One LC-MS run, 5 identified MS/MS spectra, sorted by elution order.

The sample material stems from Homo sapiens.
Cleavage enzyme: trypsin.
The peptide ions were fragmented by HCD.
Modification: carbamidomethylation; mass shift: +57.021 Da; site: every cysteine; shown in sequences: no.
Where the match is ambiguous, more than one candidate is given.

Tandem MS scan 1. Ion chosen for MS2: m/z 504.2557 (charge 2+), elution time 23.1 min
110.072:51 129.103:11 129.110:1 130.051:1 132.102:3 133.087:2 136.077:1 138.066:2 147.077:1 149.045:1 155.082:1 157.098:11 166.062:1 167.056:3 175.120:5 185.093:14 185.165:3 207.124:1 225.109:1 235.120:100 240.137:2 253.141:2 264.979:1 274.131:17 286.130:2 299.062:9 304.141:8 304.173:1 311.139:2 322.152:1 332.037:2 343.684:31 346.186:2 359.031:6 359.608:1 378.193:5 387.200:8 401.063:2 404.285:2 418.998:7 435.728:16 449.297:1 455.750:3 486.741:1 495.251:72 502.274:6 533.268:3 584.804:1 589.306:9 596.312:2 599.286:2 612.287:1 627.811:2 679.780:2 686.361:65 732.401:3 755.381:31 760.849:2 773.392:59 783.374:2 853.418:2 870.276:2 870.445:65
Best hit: HPSPSGVGNR
Estimated confidence: 99%
From protein: Protein KRBA1 (KRBA1, A5PL33)
Organism: Homo sapiens
Stretches of unproven order: G6-V7, G8-N9
Peak annotations:
ion	m/z
immonium H	110.072
internal GV-CO	129.103
internal GV	157.098
y1+	175.120
internal PS	185.093
a2+	207.124
b2+	235.120
b3-H2O+	304.141
b3+	322.152
y7++	343.684
y3+	346.186
y8-H2O++	378.193
y8++	387.200
y9++	435.728
precursor-H2O++	495.251
y5+	502.274
y6+	589.306
y7+	686.361
y8-H2O+	755.381
y8+	773.392
y9-NH3+	853.418
y9+	870.445

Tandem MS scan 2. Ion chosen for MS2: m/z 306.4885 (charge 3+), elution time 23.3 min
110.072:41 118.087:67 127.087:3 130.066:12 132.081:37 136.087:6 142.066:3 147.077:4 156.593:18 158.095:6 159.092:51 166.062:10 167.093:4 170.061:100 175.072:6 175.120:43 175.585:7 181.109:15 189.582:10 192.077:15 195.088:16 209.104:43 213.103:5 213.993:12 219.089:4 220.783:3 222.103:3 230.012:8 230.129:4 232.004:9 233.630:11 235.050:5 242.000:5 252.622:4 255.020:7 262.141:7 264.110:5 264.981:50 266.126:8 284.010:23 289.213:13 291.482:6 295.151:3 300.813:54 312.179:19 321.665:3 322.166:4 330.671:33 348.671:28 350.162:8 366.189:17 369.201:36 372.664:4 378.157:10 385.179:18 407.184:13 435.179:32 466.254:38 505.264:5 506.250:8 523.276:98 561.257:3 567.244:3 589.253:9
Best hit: WAHGPGHR
Estimated confidence: 99%
From protein: Protein KRBA1 (KRBA1, A5PL33)
Organism: Homo sapiens
Stretches of unproven order: none
Peak annotations:
ion	m/z
immonium H	110.072
y2++	156.593
y1-NH3+	158.095
immonium W	159.092
internal HG-CO	167.093
y1+	175.120
internal AH-CO	181.109
internal HG	195.088
internal AH	209.104
y6+++	220.783
a2+	230.129
y4++	233.630
y5++	262.141
b5-H2O++	266.126
y2-NH3+	295.151
precursor-NH3+++	300.813
y2+	312.179
y6++	330.671
y7++	366.189
y3+	369.201
y4+	466.254
y5-NH3+	506.250
y5+	523.276

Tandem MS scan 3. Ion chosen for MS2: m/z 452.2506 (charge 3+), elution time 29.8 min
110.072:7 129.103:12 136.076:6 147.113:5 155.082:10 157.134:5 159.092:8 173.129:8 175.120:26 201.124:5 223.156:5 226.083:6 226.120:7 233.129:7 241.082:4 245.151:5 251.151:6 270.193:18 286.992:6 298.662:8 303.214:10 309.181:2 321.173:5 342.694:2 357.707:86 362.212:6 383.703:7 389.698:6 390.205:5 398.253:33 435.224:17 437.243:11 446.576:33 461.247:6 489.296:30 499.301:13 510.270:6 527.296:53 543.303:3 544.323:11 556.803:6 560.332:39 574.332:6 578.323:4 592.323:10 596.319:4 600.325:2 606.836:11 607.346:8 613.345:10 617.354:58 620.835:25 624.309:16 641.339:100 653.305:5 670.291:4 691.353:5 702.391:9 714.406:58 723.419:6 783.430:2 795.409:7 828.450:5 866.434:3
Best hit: RLQENPGAWKR
Estimated confidence: 99%
From protein: Protein KRBA1 (KRBA1, A5PL33)
Organism: Homo sapiens
Stretches of unproven order: R1-L2
Peak annotations:
ion	m/z
internal PG	155.082
immonium W	159.092
y1+	175.120
internal PGA	226.120
y3++	245.151
b2+	270.193
y2+	303.214
y5++	309.181
b5++	321.173
y6++	357.707
b7-NH3++	389.698
b3+	398.253
precursor-NH3+++	446.576
y3+	489.296
a4+	499.301
b4-NH3+	510.270
b4+	527.296
y4-NH3+	543.303
y4+	560.332
y5-NH3+	600.325
a5+	613.345
y5+	617.354
b5-NH3+	624.309
b5+	641.339
y6+	714.406
b7+	795.409
y7+	828.450

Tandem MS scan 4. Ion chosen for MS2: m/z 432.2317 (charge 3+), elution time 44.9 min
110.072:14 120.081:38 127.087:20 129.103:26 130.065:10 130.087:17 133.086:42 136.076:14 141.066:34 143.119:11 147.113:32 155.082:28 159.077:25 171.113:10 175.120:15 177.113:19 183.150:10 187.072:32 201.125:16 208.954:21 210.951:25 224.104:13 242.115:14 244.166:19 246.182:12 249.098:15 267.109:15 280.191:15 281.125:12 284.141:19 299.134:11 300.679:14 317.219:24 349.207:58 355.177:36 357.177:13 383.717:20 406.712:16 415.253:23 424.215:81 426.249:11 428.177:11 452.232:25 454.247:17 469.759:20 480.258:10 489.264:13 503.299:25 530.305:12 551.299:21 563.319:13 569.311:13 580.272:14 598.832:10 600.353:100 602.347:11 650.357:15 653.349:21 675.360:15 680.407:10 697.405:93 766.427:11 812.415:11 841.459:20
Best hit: ADLGPGSPPWAVK
Estimated confidence: 99%
From protein: Protein KRBA1 (KRBA1, A5PL33)
Organism: Homo sapiens
Stretches of unproven order: A1-D2, L3-G4, G6-S7
Peak annotations:
ion	m/z
y1-H2O+	129.103
y1-NH3+	130.087
y1+	147.113
a2+	159.077
b2+	187.072
internal PGS-H2O	224.104
internal PGS	242.115
y2+	246.182
internal GPGS	299.134
y5++	300.679
y3+	317.219
y6++	349.207
internal PWA	355.177
b4+	357.177
y7-H2O++	383.717
internal PPWA	452.232
internal PWAV	454.247
y9++	469.759
y10-H2O++	489.264
y4+	503.299
internal PPWAV	551.299
b7-H2O+	580.272
y5+	600.353
y6+	697.405
y7-H2O+	766.427
y8+	841.459

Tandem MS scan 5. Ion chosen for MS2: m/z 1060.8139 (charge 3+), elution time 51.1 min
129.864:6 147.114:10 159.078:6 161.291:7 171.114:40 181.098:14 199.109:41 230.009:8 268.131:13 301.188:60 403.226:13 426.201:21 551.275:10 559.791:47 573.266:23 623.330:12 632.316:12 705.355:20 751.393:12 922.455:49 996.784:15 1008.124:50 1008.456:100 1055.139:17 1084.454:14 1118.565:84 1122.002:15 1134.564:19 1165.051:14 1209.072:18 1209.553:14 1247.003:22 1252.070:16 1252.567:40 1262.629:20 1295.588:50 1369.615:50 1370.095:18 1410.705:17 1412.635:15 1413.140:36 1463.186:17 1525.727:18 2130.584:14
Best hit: GTPTSFSSSSSTDWDLDFGSPVGNQGQHPGK
Estimated confidence: 90%
From protein: Protein KRBA1 (KRBA1, A5PL33)
Organism: Homo sapiens
Stretches of unproven order: G1-T2, P3-T4, S5-F6, S8-D17, G19-S20, P21-V22, G23-N24, G26-H28, P29-G30
Peak annotations:
ion	m/z
y1+	147.114
b2+	159.078
internal TP-CO	171.114
internal TP-H2O	181.098
internal TP	199.109
y3+	301.188
b5-H2O+	426.201
y11-NH3++	551.275
y11++	559.791
b6-H2O+	573.266
y6+	623.330
y14++	705.355
y7+	751.393
y9+	922.455
y29+++	1008.124
y29+++ M+1	1008.456
precursor-NH3+++	1055.139
y11+	1118.565
y24++	1252.070
y24++ M+1	1252.567
y13+	1262.629
y25++	1295.588
y27++	1412.635
y27++ M+1	1413.140